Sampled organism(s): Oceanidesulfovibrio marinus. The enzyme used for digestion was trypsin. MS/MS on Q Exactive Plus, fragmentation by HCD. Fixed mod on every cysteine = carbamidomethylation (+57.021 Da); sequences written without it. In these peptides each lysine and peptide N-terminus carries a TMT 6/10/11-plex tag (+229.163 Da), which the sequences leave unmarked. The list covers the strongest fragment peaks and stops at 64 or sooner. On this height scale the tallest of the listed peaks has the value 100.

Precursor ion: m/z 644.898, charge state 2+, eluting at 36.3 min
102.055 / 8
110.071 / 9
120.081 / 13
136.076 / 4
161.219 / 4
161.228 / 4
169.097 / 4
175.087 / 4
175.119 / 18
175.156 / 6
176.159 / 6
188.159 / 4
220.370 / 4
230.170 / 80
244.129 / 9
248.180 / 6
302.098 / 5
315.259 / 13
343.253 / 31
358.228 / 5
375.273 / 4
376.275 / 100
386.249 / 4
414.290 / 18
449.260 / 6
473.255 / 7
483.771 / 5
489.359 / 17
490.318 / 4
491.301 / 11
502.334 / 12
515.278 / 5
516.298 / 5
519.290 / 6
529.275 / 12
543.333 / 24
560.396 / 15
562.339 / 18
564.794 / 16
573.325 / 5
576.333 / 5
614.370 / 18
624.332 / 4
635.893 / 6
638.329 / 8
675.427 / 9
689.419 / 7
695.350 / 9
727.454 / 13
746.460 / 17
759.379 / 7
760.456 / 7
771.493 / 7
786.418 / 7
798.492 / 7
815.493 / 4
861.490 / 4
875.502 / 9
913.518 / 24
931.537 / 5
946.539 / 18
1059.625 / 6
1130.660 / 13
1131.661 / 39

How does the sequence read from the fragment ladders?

The precursor is at m/z 644.898, its charge is 2+, and its neutral mass is 1287.781 Da.

The y ladder begins at 19.018 (water plus a proton) and is read from the C-terminus:
y1 376.275: +357.257 = K(+229.16)
y2 491.301: +115.026 = D
y3 562.339: +71.038 = A
y4 675.427: +113.088 = L/I
y5 746.460: +71.033 = A
y6 875.502: +129.042 = E
y7 946.539: +71.037 = A
Whole peptide (MH+) minus the last y ion: 342.25 = L/I with the terminal +229.16

b series, N-terminal end first, starting from the mass of a proton (1.007):
b1 343.253: +342.246 = L/I with the terminal +229.16
b2 414.290: +71.037 = A
b3 543.333: +129.043 = E
b4 614.370: +71.037 = A
b5 727.454: +113.084 = L/I
b6 798.492: +71.038 = A
b7 913.518: +115.026 = D
From: last b ion; to: whole peptide (MH+ - H2O); difference: 357.26 = K(+229.16)

The peptide assignment is LAEALADK, for which the calculated mass is 1287.780 Da. Caveat: nothing in these steps tells L from I.

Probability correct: 99%
Interpreted peaks:
376.275  y1
491.301  y2
562.339  y3
675.427  y4
746.460  y5
875.502  y6
946.539  y7
343.253  b1
414.290  b2
543.333  b3
614.370  b4
727.454  b5
798.492  b6
913.518  b7
315.259  a1
635.893  prec-H2O²⁺
102.055  imm(E)
230.170  intact tag